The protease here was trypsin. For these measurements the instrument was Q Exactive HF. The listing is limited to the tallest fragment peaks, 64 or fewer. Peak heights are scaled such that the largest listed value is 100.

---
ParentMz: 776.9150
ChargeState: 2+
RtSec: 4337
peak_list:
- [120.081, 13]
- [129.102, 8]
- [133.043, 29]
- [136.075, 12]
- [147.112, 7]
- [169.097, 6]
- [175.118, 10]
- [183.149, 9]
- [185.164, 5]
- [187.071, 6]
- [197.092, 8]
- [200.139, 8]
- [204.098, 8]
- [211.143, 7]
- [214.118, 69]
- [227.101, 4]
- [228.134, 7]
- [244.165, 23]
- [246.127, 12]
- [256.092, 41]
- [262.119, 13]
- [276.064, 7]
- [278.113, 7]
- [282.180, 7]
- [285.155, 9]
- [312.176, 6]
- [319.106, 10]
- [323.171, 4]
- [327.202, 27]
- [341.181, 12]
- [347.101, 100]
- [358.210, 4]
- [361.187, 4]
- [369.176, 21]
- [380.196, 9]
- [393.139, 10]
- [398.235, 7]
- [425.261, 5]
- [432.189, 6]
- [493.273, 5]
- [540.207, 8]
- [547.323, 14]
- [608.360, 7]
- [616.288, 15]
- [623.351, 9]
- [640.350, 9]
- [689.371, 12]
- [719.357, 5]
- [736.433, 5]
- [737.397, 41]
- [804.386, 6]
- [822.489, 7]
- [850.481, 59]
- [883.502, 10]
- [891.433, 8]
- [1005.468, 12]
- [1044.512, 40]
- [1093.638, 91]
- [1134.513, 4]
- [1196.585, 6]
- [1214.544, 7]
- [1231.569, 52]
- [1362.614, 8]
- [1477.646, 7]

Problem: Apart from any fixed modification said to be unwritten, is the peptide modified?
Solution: Yes, it bears carbamidomethylation on C3.

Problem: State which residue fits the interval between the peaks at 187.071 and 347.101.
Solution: Observed 160.030, residue mass 160.031, matched to cysteine (C) with carbamidomethylation.

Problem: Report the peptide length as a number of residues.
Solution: Residues: 13.

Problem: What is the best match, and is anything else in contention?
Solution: ADC[Carbamidomethyl]IPIFLHEIPK (near certain, 99%)

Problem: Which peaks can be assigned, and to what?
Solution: 147.112: y1+; 244.165: y2+; 623.351: y5+; 736.433: y6+; 883.502: y7+; 1093.638: y9+; 547.323: y9++; 187.071: b2+; 347.101: b3+; 1196.585: b10+; 129.102: y1-H2O+; 319.106: a3+; 358.210: int PIF; 493.273: int LHEI; 737.397: int PIFLHE; 120.081: immonium F; 133.043: immonium C(cam)
Looks chimeric with: VNIVFNYDMPENSDTYLHR (3+), giving 175.118: y1+; 214.118: b2+; 312.176: y2+; 327.202: b3+; 425.261: y3+; 689.371: y5+; 891.433: y7+; 1005.468: y8+; 1134.513: y9+; 1231.569: y10+; 1362.614: y11+